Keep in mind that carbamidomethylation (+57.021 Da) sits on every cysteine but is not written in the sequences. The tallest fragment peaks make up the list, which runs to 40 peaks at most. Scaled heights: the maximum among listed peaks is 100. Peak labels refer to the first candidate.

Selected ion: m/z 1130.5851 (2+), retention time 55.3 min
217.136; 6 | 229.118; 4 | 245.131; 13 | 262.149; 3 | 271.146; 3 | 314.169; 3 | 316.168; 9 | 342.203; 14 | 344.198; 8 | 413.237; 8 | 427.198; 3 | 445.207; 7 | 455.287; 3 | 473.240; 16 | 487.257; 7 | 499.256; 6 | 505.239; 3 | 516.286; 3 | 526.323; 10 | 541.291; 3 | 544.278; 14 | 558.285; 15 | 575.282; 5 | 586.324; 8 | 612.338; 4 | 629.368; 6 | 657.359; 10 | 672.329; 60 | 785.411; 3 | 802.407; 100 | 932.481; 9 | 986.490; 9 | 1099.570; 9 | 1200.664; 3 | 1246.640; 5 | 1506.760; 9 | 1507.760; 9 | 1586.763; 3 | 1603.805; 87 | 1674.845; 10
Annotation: 262.149 [y2 +SR], 575.282 [y5 +PSE], 672.329 [y6 +P], 785.411 [y7 +L], 986.490 [y9 +SN], 1099.570 [y10 +L], 1246.640 [y11 +F], 1506.760 [y13 +PY], 1603.805 [y14 +P], 802.407 [y14++], 1674.845 [y15 +A], 245.131 [b2 +ML], 344.198 [b3 +V], 473.240 [b4 +E], 586.324 [b5 +L], 657.359 [b6 +A], 1586.763 [y14-NH3], 217.136 [a2], 629.368 [a6], 229.118 [VE internal], 314.169 [ELA internal], 342.203 [LVE internal], 413.237 [VELA internal], 455.287 [LVEL internal], 505.239 [PPYF internal], 1507.760 [y13 isotope]
Match: MLVELAPPYFLSNLPPSESR
Chance of being right: 0.99
Mass error: -2.3 ppm; Intensity explained: 81%; Bonds covered: 13 of 19; Protein match: ATP-dependent RNA helicase homolog DQX1 (DQX1, Q8TE96); Order not shown by the fragments: M1-L2, P8-Y9, S12-N13, P16-E18, S19-R20

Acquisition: organism=Homo sapiens. Precursors were fragmented using HCD.